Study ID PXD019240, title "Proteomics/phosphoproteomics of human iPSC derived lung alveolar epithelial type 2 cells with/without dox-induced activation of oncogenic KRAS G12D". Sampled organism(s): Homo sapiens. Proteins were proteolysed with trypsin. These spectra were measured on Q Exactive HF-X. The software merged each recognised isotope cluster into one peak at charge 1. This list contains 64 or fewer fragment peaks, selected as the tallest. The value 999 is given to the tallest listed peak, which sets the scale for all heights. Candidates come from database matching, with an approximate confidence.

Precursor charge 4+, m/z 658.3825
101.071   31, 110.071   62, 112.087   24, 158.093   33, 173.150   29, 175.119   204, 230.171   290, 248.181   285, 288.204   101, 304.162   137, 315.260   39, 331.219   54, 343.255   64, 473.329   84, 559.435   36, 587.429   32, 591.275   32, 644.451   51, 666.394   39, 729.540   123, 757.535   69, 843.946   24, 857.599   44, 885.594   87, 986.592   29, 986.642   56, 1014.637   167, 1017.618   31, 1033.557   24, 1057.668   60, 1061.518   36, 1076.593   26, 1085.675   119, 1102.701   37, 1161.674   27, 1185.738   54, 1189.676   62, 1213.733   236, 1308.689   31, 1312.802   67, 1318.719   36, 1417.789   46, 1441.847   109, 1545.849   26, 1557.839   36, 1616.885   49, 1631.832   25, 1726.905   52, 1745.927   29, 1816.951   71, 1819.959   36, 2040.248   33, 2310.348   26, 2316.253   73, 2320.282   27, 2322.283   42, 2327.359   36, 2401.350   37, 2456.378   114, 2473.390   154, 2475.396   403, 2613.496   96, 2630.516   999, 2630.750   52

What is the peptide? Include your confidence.
[TMT6plex]-K[TMT6plex]GIQEAQVELQK[TMT6plex]ASEER
Confidence: 0.99

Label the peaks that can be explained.
mz,ion
101.071,imm. Q
112.087,imm. R-17
158.093,y1-17
175.119,y1
230.171,tag ion
304.162,y2
559.435,a1
587.429,b1
591.275,y5
644.451,b2
729.540,a3
757.535,b3
857.599,a4
885.594,b4
986.642,a5
1014.637,b5
1076.593,y7
1085.675,b6
1185.738,a7
1189.676,y8
1213.733,b7
1312.802,b8
1318.719,y9
1417.789,y10
1441.847,b9
1545.849,y11
1616.885,y12
1745.927,y13
2040.248,b12
2310.348,b15-17
2327.359,b15
2630.516,parent

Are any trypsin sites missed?
Missed cleavages: 2; C-terminal to K1 and K12.

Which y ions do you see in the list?
y1, y2, y5, y7, y8, y9, y10, y11, y12 and y13.

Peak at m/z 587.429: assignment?
You are looking at b1 at m/z 587.429, which corresponds to the first residue (K), charge 1+.